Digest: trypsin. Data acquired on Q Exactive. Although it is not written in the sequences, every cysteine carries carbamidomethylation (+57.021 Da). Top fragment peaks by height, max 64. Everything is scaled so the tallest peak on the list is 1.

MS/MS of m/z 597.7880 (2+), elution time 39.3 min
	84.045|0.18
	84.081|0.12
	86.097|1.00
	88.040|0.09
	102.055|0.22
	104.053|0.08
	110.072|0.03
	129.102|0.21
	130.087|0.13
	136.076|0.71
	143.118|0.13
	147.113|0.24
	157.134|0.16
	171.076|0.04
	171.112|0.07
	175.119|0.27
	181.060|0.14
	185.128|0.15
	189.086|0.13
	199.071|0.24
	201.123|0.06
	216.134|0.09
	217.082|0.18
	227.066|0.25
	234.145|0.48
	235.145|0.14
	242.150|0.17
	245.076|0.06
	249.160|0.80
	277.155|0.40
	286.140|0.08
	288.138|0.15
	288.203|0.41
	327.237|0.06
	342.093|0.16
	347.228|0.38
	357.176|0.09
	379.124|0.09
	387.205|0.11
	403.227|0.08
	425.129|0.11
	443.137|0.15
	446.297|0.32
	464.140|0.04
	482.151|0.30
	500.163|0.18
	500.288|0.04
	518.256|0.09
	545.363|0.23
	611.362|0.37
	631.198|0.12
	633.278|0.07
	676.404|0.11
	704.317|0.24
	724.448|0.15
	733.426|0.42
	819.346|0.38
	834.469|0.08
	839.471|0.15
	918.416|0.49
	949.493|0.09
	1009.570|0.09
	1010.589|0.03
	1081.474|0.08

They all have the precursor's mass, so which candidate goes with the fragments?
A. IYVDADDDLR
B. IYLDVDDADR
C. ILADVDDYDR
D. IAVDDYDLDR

Choice A (IYVDADDDLR).

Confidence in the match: 0.99
Fragment ions:
- immonium L/I, 86.097
- a2, 249.160
- immonium Y, 136.076
- y8, 918.416
- y2, 288.203
- b2, 277.155
- y7, 819.346
- y1, 175.119
- y6, 704.317
- y4, 518.256
- immonium D, 88.040
- y9, 1081.474
- y3, 403.227
- internal-VDA, 286.140
- y5, 633.278